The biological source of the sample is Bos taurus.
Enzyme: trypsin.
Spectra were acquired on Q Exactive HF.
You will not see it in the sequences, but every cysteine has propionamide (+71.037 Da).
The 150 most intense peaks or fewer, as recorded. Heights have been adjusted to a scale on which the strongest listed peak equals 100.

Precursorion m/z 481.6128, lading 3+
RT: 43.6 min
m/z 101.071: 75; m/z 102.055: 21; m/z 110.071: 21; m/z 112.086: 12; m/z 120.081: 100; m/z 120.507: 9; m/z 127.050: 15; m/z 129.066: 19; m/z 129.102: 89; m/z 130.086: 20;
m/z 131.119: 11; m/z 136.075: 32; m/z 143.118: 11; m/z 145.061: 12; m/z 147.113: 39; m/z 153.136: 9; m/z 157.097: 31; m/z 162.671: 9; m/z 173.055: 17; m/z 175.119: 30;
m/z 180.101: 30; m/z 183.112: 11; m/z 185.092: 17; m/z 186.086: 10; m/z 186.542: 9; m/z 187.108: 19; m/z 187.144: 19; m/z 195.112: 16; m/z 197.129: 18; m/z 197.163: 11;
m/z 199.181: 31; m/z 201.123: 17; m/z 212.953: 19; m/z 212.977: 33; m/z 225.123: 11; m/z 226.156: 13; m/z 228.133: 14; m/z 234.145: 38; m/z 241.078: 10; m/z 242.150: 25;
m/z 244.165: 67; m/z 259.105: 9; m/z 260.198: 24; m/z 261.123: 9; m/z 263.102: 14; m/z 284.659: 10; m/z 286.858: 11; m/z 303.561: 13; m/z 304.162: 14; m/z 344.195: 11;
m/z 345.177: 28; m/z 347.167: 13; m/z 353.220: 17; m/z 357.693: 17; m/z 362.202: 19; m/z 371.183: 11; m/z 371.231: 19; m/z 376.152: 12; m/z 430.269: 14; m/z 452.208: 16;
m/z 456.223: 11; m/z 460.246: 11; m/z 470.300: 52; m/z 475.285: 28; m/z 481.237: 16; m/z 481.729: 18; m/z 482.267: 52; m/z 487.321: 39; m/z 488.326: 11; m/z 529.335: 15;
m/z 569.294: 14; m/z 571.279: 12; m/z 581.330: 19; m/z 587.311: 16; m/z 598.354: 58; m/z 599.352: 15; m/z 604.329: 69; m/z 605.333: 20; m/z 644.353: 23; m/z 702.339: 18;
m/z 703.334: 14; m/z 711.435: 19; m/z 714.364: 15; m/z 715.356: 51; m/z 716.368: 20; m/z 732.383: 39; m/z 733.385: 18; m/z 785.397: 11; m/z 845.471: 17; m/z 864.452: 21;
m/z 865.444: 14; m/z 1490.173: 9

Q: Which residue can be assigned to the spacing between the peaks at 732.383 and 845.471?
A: They sit 113.088 apart, and that matches leucine or isoleucine (L/I) (residue mass 113.084).

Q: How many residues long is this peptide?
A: 12 residues.

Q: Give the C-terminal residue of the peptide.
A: K = lysine.

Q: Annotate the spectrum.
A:
* 147.11 = y1
* 234.15 = y2
* 362.20 = y3
* 475.29 = y4
* 604.33 = y5
* 732.38 = y6
* 845.47 = y7
* 371.23 = b3
* 470.30 = b4
* 598.35 = b5
* 711.44 = b6
* 129.10 = y1-H2O
* 130.09 = y1-NH3
* 344.20 = y3-H2O
* 345.18 = y3-NH3
* 715.36 = y6-NH3
* 357.69 = y6-H2O(2+)
* 353.22 = b3-H2O
* 581.33 = b5-NH3
* 101.07 = immonium Q
* 102.06 = immonium E
* 605.33 = y5+i
* 733.39 = y6+i

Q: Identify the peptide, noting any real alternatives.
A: KLEVQLQELQSK (prob. 99%)

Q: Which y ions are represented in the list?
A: y1, y2, y3, y4, y5, y6 and y7.